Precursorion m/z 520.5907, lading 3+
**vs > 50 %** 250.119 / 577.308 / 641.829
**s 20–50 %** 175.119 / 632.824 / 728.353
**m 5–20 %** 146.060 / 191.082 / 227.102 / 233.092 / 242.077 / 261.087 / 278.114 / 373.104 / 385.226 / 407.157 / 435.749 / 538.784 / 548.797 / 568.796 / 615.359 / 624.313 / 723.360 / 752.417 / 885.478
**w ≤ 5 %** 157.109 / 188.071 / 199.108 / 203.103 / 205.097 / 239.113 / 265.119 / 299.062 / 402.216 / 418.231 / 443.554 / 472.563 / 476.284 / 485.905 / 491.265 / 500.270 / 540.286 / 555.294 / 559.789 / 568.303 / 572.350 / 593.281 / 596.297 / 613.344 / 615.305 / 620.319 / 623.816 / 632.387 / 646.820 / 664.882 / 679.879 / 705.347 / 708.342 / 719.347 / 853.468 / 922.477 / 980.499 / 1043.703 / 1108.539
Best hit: NYEGPETHTSLRR
Conf.: confident, 99%
Modifications: none; Chemical formula: C65H102N22O23; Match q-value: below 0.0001; Measured neutral mass: 1558.750 Da; Order not shown by the fragments: T9-R12
Peak annotations:
157.109,y1-H2O+
175.119,y1+
199.108,int(PE-CO)
227.102,int(PE)
239.113,int(TH)
250.119,a2+
261.087,b2-NH3+
278.114,b2+
385.226,y6++
407.157,b3+
435.749,y7++
491.265,y8-H2O++
500.270,y8++
540.286,y9-NH3++
548.797,y9++
568.303,y10-H2O++
568.796,y10-NH3++
577.308,y10++
615.359,y5-NH3+
632.387,y5+
632.824,y11-H2O++
641.829,y11++
723.360,y12++
752.417,y6-NH3+
853.468,y7-NH3+

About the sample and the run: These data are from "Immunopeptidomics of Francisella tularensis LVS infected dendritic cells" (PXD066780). Which protease was used? None; the peptides were measured undigested. Data were collected on Q Exactive.